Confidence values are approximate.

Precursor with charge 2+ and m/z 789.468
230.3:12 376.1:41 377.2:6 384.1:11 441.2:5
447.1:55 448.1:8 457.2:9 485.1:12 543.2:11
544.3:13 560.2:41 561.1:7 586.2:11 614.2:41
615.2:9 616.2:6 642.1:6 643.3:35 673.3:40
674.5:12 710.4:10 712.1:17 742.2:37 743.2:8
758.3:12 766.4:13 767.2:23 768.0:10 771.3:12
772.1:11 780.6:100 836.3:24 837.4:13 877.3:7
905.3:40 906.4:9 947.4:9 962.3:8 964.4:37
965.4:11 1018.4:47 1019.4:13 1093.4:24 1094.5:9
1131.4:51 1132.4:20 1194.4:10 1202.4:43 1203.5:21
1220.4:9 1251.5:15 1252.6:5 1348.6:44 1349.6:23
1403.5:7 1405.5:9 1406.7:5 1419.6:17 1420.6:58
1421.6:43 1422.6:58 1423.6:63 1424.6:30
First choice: [TMT6plex]-PGTEQYLLAK[TMT6plex] (0.99)
Mods: a TMT 6/10/11-plex tag on the N-terminus and a TMT 6/10/11-plex tag on K10 | Matched intensity: 60% | Backbone bonds with an ion: 9 of 9 | Taxon: Homo sapiens | Neutral mass: 1576.921 Da | Order not shown by the fragments: none
Ion assignments: 780.6 -> precursor-H2O²⁺; 447.1 -> y2; 1131.4 -> b8; 1018.4 -> b7; 1202.4 -> b9; 376.1 -> y1; 560.2 -> y3; 614.2 -> b4; 905.3 -> b6; 673.3 -> y4; 964.4 -> y6; 742.2 -> b5; 836.3 -> y5; 1093.4 -> y7; 1203.5 -> b9 M+1; 1132.4 -> b8 M+1; 1251.5 -> y9; 837.4 -> y5 M+1; 1019.4 -> b7 M+1; 485.1 -> b3; 965.4 -> y6 M+1; 384.1 -> b2; 543.2 -> y3-NH3; 586.2 -> a4; 1194.4 -> y8; 615.2 -> b4 M+1; 947.4 -> y6-NH3; 1094.5 -> y7 M+1; 457.2 -> a3; 906.4 -> b6 M+1; 743.2 -> b5 M+1; 448.1 -> y2 M+1; 561.1 -> y3 M+1; 877.3 -> a6; 377.2 -> y1 M+1; 1252.6 -> y9 M+1

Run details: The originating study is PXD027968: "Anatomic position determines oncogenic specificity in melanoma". The sample was taken from Homo sapiens. Conditions of this sample: strain: WM3918; material: melanoma cells; genotype: CRKL overexpression; extract: anti-V5 immunoprecipitation; multiplexed groups: V5-tagged CRKL bait (6 replicates) and untagged CRKL control (5 replicates). Protein cleavage by trypsin. Spectra were recorded on Orbitrap Fusion Lumos using CID fragmentation. Fragment tolerance: 0.5 m/z.